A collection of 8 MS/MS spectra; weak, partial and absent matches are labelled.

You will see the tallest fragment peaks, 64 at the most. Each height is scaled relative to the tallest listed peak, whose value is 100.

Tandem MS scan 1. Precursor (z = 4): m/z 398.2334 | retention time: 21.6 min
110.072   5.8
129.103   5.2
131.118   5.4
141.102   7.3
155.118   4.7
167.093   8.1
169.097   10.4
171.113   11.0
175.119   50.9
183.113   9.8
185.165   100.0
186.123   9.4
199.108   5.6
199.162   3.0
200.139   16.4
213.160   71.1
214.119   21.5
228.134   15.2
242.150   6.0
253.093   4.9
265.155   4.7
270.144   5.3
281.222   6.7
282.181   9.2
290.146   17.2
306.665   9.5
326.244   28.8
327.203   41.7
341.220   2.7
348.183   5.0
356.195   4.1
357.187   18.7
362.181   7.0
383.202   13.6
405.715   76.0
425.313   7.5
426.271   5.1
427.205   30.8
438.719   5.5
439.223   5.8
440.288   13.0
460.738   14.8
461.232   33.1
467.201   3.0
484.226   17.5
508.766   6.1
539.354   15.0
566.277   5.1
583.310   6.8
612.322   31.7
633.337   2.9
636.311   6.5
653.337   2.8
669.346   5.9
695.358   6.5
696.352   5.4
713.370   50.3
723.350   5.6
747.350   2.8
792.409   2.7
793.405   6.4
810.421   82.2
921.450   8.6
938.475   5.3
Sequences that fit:
1) LVIVNLQPTKH[Carbamidomethyl]DR (tentative)
2) LVIVNLQPTK[Carbamidomethyl]HDR (speculative)
Assigned peaks for the leading candidate: {"a2+": 185.165, "y6+": 810.421, "y6++": 405.715, "b2+": 213.160, "y1+": 175.119, "y5+": 713.370, "int(IVN)": 327.203, "y7-NH3++": 461.232, "y4+": 612.322, "b3+": 326.244, "int(VN)": 214.119, "y5++": 357.187, "y3+": 484.226, "y2+": 290.146, "int(NL-CO)": 200.139, "int(NL)": 228.134, "b5+": 539.354, "y7-H2O++": 460.738, "int(IVNL)": 440.288, "int(PT-CO)": 171.113, "y4++": 306.665, "int(VN-CO)": 186.123, "y7-NH3+": 921.450, "b4+": 425.313, "y9++": 583.310, "int(PTKH[Carbamidomethyl]D)": 636.311, "y5-H2O+": 695.358, "int(LQ)": 242.150, "imm(H)": 110.072, "int(PT)": 199.108, "y7+": 938.475, "int(VIVN)": 426.271, "y5-H2O++": 348.183, "int(NLQ)": 356.195, "y3-NH3+": 467.201, "y6-H2O+": 792.409}

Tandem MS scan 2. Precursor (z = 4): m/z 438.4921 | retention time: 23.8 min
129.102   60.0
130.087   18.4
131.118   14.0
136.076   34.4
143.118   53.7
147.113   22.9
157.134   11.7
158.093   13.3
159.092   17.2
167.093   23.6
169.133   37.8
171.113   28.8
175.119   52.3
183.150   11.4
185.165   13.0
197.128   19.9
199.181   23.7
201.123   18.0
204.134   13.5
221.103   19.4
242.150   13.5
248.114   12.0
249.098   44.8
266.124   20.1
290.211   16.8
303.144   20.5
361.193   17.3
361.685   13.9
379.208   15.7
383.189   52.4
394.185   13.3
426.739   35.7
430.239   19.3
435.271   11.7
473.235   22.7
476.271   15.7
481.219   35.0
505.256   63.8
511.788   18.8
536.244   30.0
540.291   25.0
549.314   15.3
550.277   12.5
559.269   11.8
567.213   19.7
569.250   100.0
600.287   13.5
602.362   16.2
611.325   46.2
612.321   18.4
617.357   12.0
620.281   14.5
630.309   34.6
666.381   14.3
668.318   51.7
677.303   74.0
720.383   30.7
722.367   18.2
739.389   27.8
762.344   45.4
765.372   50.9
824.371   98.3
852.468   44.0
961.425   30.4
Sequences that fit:
1) SKVDEAVAVLQAH[Carbamidomethyl]QAK (fair)
Assigned peaks: {"y1-H2O+": 129.102, "y5+": 611.325, "y7+": 852.468, "y7++": 426.739, "b6+": 630.309, "y6+": 739.389, "y4+": 540.291, "y1+": 147.113, "y9++": 511.788, "y1-NH3+": 130.087, "y6-NH3+": 722.367, "y2-NH3+": 201.123, "y8++": 476.271, "y6-NH3++": 361.685, "b5+": 559.269}

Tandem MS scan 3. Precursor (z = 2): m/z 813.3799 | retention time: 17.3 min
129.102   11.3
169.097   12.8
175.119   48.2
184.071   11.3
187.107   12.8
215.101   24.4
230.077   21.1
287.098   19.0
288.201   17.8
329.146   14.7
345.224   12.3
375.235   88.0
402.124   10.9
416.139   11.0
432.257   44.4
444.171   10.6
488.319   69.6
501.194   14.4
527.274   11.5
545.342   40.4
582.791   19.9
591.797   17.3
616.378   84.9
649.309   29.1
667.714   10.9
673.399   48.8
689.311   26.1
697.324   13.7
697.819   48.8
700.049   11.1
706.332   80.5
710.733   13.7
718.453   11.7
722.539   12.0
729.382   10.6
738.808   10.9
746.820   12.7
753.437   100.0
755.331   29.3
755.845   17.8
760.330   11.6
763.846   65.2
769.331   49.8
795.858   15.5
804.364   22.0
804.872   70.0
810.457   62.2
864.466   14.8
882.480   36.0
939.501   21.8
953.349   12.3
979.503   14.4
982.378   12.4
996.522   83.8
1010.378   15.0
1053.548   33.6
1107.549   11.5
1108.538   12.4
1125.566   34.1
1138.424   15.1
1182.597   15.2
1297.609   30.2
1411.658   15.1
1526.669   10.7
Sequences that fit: no peptide assigned

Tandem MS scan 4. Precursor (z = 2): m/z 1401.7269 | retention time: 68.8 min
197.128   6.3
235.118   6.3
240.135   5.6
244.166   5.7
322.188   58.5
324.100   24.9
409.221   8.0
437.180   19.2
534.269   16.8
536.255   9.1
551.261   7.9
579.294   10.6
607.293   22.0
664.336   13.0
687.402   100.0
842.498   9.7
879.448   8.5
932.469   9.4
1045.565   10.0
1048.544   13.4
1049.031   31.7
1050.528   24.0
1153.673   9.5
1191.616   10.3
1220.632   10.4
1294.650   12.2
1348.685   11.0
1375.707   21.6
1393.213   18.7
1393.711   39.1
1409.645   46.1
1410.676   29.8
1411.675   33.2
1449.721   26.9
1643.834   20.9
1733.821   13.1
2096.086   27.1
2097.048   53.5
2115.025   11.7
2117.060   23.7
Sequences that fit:
1) YC[Carbamidomethyl]LVAVPHGNDIASLFELDPTTLQK at M+1 (good)
Assigned peaks: {"y6+": 687.402, "b19-H2O+": 2097.048, "b13+ M+1": 1411.675, "b13+": 1410.676, "y19+": 2096.086, "b2+": 324.100, "b5+": 607.293, "b3+": 437.180, "y19++": 1048.544, "b19+": 2115.025, "a5+": 579.294, "y10+": 1191.616, "b4+": 536.255, "b16++": 879.448}

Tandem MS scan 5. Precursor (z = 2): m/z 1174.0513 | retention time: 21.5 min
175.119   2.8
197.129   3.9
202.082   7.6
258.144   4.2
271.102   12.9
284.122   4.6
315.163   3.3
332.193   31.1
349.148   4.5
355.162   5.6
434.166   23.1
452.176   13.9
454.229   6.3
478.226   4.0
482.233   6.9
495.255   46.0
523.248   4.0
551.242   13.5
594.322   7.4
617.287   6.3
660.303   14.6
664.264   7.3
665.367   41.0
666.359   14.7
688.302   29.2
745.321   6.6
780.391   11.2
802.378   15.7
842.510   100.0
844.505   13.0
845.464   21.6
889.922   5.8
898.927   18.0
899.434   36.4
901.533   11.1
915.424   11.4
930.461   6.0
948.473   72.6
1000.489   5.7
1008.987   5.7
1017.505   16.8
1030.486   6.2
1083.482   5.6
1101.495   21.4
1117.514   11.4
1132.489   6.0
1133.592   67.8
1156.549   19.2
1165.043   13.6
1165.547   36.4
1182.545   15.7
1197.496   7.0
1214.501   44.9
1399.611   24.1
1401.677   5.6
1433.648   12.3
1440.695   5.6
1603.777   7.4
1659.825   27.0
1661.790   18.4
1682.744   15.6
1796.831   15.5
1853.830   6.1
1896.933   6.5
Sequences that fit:
1) NSSYVHGGLDSN[Ammonia-loss]GKPADAVYGQK (fair)
Assigned peaks: {"y9+": 948.473, "y11+": 1133.592, "y4+": 495.255, "b12+": 1214.501, "y6+": 665.367, "y18++ M+1": 899.434, "parent-NH3++": 1165.547, "y3+": 332.193, "b6+": 688.302, "b14+": 1399.611, "b4-H2O+": 434.166, "y18++": 898.927, "b17+": 1682.744, "y18+": 1796.831, "a6+": 660.303, "b4+": 452.176, "parent-H2O++": 1165.043, "b5+": 551.242, "b3-H2O+": 271.102, "b9+": 915.424, "y7+": 780.391, "b2+": 202.082, "y5+": 594.322, "b7+": 745.321, "int(PADAV)": 454.229, "int(PADAVY)": 617.287, "y9-H2O+": 930.461, "y18-H2O++": 889.922, "int(PADA)": 355.162, "int(PAD)": 284.122, "int(YGQ)": 349.148, "y2-NH3+": 258.144, "y4-NH3+": 478.226, "a5+": 523.248, "y3-NH3+": 315.163}

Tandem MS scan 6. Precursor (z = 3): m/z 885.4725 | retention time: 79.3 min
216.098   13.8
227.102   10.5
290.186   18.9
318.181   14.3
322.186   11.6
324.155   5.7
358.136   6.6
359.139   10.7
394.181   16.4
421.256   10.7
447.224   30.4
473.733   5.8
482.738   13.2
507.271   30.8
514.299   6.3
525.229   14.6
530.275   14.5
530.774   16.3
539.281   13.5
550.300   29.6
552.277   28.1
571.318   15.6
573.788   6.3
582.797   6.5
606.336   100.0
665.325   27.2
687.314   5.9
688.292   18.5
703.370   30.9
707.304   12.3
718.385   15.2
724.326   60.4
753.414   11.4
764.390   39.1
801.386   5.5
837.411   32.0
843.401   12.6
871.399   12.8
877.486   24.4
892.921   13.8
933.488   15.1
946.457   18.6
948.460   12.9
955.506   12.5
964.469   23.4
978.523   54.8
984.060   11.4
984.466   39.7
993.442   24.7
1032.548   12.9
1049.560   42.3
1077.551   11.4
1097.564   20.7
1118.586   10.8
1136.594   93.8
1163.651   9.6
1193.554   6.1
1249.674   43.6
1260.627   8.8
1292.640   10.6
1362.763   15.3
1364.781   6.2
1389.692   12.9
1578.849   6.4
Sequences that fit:
1) AQH[Carbamidomethyl]IVPC[Carbamidomethyl]TISQLLSATLVDEVFR (tentative)
2) [Carbamidomethyl]-AQHIVPC[Carbamidomethyl]TISQLLSATLVDEVFR (speculative)
Assigned peaks for the leading candidate: {"b5+": 606.336, "y10+": 1136.594, "y8+": 978.523, "y11+": 1249.674, "y9+": 1049.560, "y6+": 764.390, "b12++": 703.370, "b4+": 507.271, "y4+": 550.300, "y5+": 665.325, "y7+": 877.486, "b8+": 964.469, "b8-H2O+": 946.457, "b3+": 394.181, "b9-NH3++": 530.774, "y12+": 1362.763, "b9-H2O++": 530.275, "int(SQ)": 216.098, "b9++": 539.281, "b8++": 482.738, "y9-NH3+": 1032.548, "y2+": 322.186, "b9+": 1077.551, "y10-H2O+": 1118.586, "int(PC[Carbamidomethyl]T)": 359.139, "y3+": 421.256, "b11+": 1292.640, "b10++": 582.797, "b10-H2O++": 573.788, "int(PC[Carbamidomethyl]TISQ)": 687.314, "b8-H2O++": 473.733, "y5-H2O++": 324.155}

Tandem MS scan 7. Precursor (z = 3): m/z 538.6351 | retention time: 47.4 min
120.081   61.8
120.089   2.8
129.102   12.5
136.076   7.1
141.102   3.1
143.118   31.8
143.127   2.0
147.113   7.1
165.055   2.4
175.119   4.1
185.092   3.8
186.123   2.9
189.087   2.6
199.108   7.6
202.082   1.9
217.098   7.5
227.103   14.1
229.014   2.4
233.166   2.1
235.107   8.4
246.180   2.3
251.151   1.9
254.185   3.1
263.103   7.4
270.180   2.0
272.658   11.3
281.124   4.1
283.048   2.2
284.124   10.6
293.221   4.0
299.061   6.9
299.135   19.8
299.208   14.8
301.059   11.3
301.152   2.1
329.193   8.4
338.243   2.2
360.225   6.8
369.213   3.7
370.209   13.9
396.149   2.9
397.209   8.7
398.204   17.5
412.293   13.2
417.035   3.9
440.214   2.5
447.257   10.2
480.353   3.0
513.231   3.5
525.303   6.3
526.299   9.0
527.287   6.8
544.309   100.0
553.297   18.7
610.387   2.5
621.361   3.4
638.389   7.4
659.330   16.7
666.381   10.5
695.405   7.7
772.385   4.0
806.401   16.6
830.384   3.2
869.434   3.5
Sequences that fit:
1) [Carbamidomethyl]-LKIPEGLFDPSNVK (tentative)
2) LK[Carbamidomethyl]IPEGLFDPSNVK (speculative)
Assigned peaks for the leading candidate: {"y5+": 544.309, "imm(F)": 120.081, "a1+": 143.118, "int(PSN)": 299.135, "int(PSNV)": 398.204, "y6+": 659.330, "y7+": 806.401, "b2+": 299.208, "int(PE)": 227.103, "b3+": 412.293, "y1-H2O+": 129.102, "y5++": 272.658, "int(PEG)": 284.124, "y4+": 447.257, "y5-H2O+": 526.299, "int(IPEG)": 397.209, "int(FD-CO)": 235.107, "b6+": 695.405, "int(PE-CO)": 199.108, "int(FD)": 263.103, "b5+": 638.389, "y1+": 147.113, "y5-NH3+": 527.287, "y3+": 360.225, "int(PSN-H2O)": 281.124, "int(PS)": 185.092, "b5-NH3+": 621.361, "b2-H2O++": 141.102, "y2+": 246.180, "int(SNV)": 301.152, "int(SN)": 202.082}

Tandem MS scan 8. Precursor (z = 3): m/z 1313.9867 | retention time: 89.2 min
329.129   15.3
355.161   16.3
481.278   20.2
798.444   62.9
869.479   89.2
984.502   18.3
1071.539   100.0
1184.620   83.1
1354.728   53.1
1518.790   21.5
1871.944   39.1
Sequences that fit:
1) AM[Oxidation]C[Carbamidomethyl]TDLLLAC[Carbamidomethyl]FIC[Carbamidomethyl]PAVVNPEQYGIISDAPINEVAR at M+3 (tentative)
Assigned peaks: {"y10+": 1071.539, "y8+": 869.479, "y11+": 1184.620, "y7+": 798.444, "y13+": 1354.728, "y17+": 1871.944, "int(PAVVN)": 481.278, "y9+": 984.502, "int(PEQ)": 355.161, "int(C[Carbamidomethyl]PA)": 329.129}

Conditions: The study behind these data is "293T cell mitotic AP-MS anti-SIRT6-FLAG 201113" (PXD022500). This one is from Homo sapiens. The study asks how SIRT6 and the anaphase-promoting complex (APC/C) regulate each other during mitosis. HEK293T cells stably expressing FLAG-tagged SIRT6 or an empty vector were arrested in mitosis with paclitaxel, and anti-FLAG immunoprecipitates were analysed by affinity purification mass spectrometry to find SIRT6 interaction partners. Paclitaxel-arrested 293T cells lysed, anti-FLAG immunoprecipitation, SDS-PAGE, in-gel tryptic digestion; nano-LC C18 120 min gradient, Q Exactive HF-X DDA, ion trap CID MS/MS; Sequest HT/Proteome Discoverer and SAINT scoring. Sample conditions: strain: HEK293T; material: cells; treatment: paclitaxel (mitotic arrest); time: mitosis; medium: DMEM with 10% fetal bovine serum; extract: anti-FLAG immunoprecipitation, in-gel digest. The peptides result from digestion with trypsin. MS/MS fragmentation: HCD.